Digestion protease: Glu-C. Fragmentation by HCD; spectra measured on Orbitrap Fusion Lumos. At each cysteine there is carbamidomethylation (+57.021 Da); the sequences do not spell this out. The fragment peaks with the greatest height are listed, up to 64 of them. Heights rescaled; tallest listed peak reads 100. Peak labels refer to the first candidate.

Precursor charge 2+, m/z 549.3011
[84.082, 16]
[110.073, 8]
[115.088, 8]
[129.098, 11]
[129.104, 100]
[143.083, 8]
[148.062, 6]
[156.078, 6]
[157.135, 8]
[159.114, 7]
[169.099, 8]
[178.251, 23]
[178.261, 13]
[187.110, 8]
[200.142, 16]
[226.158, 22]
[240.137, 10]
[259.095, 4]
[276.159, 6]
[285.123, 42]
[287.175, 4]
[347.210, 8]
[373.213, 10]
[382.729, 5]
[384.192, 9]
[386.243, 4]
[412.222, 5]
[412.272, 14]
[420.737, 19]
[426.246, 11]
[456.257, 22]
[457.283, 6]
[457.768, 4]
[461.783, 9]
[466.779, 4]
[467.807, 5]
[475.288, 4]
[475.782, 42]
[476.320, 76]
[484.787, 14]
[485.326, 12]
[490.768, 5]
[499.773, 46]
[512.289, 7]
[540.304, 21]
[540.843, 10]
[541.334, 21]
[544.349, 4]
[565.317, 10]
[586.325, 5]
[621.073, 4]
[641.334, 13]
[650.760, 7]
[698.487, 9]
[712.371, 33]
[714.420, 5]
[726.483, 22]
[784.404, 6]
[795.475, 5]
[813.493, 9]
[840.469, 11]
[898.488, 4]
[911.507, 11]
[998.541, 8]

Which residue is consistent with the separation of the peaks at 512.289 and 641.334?
The residue matching the gap of 129.045 is glutamate (E), residue mass 129.043.

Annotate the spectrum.
imm K-NH3: 84.082
imm H: 110.073
y1: 148.062
a2: 159.114
b2-H2O: 169.099
b2: 187.110
int AK: 200.142
b3-H2O: 240.137
y2: 285.123
int SAK: 287.175
y3: 384.192
b4: 386.243
y7-NH3 2+: 412.222
y7 2+: 420.737
y8 2+: 456.257
b5: 457.283
b9-H2O 2+: 466.779
b9 2+: 475.782
y9-H2O 2+: 490.768
y9 2+: 499.773
y4: 512.289
precursor-H2O 2+: 540.304
b6: 586.325
y5: 641.334
y6: 712.371
b7: 714.420
b8-H2O: 795.475
b8: 813.493
y7: 840.469
y8: 911.507
y9: 998.541

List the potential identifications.
VSAKAEKVHE - very strong

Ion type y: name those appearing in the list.
y1, y2, y3, y4, y5, y6, y7, y8 and y9.

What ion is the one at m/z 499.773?
The annotation at m/z 499.773 is y9 2+, which stands for the last 9 residues (SAKAEKVHE), charge 2+.

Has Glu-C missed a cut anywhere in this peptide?
1, C-terminal to E6.